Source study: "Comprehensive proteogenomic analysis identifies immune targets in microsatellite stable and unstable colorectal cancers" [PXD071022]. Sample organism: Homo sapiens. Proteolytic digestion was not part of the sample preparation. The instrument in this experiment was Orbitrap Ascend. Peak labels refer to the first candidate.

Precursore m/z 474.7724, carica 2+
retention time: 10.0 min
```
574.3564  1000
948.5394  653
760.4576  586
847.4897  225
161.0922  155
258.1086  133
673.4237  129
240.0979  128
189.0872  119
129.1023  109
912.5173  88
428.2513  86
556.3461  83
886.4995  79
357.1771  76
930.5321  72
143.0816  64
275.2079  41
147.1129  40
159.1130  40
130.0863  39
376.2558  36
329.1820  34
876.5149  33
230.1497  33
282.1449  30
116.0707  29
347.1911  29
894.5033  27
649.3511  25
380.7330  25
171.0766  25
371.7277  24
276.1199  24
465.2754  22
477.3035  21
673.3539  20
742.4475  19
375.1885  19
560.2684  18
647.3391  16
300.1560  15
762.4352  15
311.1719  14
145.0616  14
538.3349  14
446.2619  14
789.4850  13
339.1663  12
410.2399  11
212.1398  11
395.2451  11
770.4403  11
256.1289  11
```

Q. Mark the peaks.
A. y1 147.1129 | y2 275.2079 | y3 376.2558 | y4 477.3035 | y5 574.3564 | y6 673.4237 | y7 760.4576 | y7^2+ 380.7330 | y8 847.4897 | b2 189.0872 | b3 276.1199 | b4 375.1885 | y1-H2O 129.1023 | y1-NH3 130.0863 | y4-H2O^2+ 230.1497 | y5-H2O 556.3461 | y7-H2O 742.4475 | y7-H2O^2+ 371.7277 | b2-H2O 171.0766 | b3-H2O 258.1086 | b4-H2O 357.1771 | a2 161.0922 | a4 347.1911 | precursor 948.5394 | int. PTT-H2O 282.1449 | int. PTT 300.1560 | int. PTTK 428.2513

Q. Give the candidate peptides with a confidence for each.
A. TSSVPTTKK - high, 99%
Looks chimeric with: ASSKDAIKK, charge 2, m/z 474.28; its peaks: b6 560.2684 | b7 673.3539 | y7 789.4850 | y8 876.5149